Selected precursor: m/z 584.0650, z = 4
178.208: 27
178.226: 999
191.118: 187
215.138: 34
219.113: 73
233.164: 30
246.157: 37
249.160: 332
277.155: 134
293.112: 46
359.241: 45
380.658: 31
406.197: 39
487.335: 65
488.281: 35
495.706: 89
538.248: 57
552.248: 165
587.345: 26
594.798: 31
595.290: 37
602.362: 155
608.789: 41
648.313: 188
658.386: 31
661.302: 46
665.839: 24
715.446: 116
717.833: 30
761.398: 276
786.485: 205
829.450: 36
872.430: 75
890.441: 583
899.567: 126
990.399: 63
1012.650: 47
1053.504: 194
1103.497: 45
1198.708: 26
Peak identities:
487.335,y(4)
602.362,y(5) +D
715.446,y(6) +I
786.485,y(7) +A
899.567,y(8) +L
1012.650,y(9) +I
1198.708,y(11) +GE
219.113,b(2) +AF
661.302,b(12)++
191.118,a(2)
Top hit: AFITENHGHQGEILAIDALRK
Chance of being right: 0.90
PTMs: none
Formula: C103H165N31O31
Monoisotopic mass: 2332.2288 Da
Share of listed intensity explained: 22%
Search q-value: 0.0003
Order taken from the database: A1-F2, I3-Q10, G11-E12, A18-K21

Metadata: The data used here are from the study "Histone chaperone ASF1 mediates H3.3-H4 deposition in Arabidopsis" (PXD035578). Sample source (organism): Arabidopsis thaliana. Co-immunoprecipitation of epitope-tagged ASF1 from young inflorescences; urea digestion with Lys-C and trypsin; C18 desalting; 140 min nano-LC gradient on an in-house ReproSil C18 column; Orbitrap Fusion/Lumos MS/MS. Experimental condition: strain: Col-0; method: IP-MS, 140 min gradient, Orbitrap. The sample was digested using trypsin. Precursor fragmentation: HCD.